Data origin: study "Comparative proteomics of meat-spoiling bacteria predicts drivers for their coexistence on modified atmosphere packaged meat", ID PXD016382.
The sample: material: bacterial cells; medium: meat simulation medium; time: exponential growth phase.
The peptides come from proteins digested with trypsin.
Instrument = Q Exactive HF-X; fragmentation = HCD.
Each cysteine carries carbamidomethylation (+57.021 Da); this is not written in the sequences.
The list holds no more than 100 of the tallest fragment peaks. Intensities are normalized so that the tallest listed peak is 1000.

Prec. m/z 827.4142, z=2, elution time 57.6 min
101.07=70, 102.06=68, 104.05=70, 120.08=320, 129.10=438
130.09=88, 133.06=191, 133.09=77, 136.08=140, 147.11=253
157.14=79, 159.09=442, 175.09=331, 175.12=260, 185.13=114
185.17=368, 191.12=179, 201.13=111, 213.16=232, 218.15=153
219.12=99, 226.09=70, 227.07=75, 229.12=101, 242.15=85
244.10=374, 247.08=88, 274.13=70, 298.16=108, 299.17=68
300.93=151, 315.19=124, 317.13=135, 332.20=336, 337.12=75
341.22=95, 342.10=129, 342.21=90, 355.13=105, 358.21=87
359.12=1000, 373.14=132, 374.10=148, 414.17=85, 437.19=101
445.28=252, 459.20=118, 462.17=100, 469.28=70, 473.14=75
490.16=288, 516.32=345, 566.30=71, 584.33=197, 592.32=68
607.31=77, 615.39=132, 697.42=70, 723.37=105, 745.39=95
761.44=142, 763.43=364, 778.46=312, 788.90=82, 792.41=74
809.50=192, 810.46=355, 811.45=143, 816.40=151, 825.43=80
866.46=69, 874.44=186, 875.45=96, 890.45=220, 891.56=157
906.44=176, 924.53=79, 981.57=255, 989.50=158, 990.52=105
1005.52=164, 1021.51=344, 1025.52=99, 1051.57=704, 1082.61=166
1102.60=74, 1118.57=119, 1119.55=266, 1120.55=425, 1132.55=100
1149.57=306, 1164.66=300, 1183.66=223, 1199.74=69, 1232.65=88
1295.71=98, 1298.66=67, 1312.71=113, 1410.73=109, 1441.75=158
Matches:
#1 DQDMICIYVAIGQK - very strong
Modified residues: only the fixed ones
Calculated mass: 1652.7902 Da
Precursor error: +14.3 ppm
Intensity explained: 36%
Backbone bonds with an ion: 10 of 13
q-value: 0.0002
Taxon: Carnobacterium maltaromaticum
Precursor neutral mass: 1652.814 Da
Residues the ladder does not order: D1-Q2, C6-I7, G12-Q13
Fragment annotation: Imm-Q 101.07 | Imm-M 104.05 | y(1)-H2O 129.10 | y(1)-NH3 130.09 | Imm-Y 136.08 | y(1) 147.11 | b(2)-H2O 226.09 | b(2)-NH3 227.07 | internal-AIG 242.15 | b(2) 244.10 | y(3) 332.20 | internal-VAIG 341.22 | b(3)-NH3 342.10 | b(3) 359.12 | internal-CIY 437.19 | y(4) 445.28 | a(4) 462.17 | b(4)-NH3 473.14 | b(4) 490.16 | y(5) 516.32 | y(6) 615.39 | y(7)-NH3 761.44 | y(7) 778.46 | y(9) 1051.57 | y(10) 1164.66 | y(11) 1295.71 | y(12) 1410.73
Likely co-fragmented peptide: LVEETTGLNLYFVR/2 at m/z 827.46, with y(1) 175.12 | b(2) 213.16 | b(3) 342.21 | y(4) 584.33 | y(5) 697.42 | y(8) 981.57 | y(9) 1082.61 | y(10) 1183.66 | y(11) 1312.71 | y(12) 1441.75